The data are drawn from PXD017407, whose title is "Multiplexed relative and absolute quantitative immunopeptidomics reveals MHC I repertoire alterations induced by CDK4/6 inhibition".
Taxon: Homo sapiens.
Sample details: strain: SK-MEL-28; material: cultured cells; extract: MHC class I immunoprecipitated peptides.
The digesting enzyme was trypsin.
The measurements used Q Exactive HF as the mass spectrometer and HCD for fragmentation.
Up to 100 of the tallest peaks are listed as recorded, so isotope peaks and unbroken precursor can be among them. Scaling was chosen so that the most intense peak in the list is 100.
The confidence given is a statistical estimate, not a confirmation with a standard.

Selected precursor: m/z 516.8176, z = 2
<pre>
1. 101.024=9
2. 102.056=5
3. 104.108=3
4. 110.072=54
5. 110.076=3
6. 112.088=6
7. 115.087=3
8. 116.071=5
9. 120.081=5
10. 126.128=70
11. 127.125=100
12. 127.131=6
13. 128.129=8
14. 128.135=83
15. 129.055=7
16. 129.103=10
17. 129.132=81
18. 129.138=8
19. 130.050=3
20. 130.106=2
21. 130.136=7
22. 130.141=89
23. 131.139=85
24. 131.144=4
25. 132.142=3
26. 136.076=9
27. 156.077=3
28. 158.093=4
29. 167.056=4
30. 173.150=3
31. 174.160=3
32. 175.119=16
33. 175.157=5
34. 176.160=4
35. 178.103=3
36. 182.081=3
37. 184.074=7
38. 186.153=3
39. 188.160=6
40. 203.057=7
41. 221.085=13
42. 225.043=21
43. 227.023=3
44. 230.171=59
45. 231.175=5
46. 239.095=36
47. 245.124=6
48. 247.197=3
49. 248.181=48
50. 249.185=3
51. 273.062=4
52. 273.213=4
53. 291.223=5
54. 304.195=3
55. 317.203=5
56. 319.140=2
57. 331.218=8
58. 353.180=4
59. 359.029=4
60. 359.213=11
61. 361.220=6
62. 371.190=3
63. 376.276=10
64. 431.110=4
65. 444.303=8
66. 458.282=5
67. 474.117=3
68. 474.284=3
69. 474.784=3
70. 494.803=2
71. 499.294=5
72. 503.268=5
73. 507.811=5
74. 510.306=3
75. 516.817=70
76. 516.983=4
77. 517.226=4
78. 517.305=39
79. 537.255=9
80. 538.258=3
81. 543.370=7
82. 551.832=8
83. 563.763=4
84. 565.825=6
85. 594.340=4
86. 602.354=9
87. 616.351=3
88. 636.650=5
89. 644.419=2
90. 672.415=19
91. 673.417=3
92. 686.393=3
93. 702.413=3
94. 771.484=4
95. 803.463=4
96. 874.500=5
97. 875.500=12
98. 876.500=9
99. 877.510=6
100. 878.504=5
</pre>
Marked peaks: 175.12 y1 +R; 361.22 y3 +VS; 702.41 y6 +LVE; 331.22 b1 +(tmt)-T; 444.30 b2 +L; 543.37 b3 +V; 672.42 b4 +E; 771.48 b5 +V; 158.09 y1-NH3; 245.12 y2-NH3; 644.42 a4; 507.81 prec-H2O²⁺; 516.82 prec²⁺; 102.06 immonium E; 112.09 immonium R-NH3; 230.17 tag ion; 126.13 reporter ion; 127.13 reporter ion; 127.13 reporter ion; 128.13 reporter ion; 128.14 reporter ion; 129.13 reporter ion; 129.14 reporter ion; 130.14 reporter ion; 130.14 reporter ion; 131.14 reporter ion; 131.14 reporter ion; 132.14 reporter ion 13C; 231.18 tag ion 13C; 673.42 b4 13C
Peptide call: (tmt)-TLVEVSR (fair, 75%)
Measured neutral mass: 1031.621 Da